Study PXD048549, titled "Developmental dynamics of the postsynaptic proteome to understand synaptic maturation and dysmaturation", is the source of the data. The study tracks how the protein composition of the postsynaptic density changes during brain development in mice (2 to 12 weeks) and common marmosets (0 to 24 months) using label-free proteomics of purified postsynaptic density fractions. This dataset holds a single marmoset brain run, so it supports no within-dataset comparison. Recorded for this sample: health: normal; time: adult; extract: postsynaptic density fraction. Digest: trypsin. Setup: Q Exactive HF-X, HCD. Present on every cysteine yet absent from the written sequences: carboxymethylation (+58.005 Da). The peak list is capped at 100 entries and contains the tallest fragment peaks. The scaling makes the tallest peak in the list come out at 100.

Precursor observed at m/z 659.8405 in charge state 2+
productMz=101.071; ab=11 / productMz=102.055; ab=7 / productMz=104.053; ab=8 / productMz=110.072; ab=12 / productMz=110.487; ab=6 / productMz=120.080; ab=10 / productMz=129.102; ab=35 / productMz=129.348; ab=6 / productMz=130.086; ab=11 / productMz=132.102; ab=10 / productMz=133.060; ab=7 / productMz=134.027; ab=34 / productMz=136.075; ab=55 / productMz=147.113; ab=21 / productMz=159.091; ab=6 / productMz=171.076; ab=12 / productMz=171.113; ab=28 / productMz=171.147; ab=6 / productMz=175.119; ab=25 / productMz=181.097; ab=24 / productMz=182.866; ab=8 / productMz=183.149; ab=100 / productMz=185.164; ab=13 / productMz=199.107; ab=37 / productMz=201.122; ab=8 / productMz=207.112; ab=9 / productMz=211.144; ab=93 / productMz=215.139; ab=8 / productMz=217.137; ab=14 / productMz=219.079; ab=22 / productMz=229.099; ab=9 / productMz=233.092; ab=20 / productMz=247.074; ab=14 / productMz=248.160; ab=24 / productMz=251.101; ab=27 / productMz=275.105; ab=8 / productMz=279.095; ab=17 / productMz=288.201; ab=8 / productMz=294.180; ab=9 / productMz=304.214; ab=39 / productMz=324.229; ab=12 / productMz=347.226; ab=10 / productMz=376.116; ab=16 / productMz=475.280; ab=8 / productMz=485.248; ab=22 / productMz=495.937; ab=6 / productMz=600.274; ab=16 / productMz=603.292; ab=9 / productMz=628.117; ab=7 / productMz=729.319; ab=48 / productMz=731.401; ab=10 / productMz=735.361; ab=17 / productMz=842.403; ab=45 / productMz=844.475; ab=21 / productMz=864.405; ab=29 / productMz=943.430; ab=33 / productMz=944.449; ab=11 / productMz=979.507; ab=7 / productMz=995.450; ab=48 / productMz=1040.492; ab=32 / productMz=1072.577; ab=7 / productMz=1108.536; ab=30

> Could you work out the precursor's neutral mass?
By the relation M = (m/z − 1.00728) × 2, M is 1317.666 Da.

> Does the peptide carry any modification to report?
None to report.

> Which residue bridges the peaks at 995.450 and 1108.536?
The match is leucine or isoleucine (L/I): gap 113.086, residue mass 113.084.

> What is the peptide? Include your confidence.
LPLMECVQVTK - 0.99

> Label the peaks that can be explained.
imm Q at 101.071; imm E at 102.055; imm M at 104.053; y1-H2O at 129.102; y1-NH3 at 130.086; y1 at 147.113; a2 at 183.149; b2 at 211.144; y2 at 248.160; b3 at 324.229; y3 at 347.226; y4 at 475.280; y10 2+ at 603.292; y6 at 735.361; y7 at 864.405; y8 at 995.450; y9 at 1108.536
Probably mixed in: YDPTIEDFYR (2+, m/z 659.80): y1 at 175.119; b2 at 279.095; y3 at 485.248; y4 at 600.274; y5 at 729.319; y6 at 842.403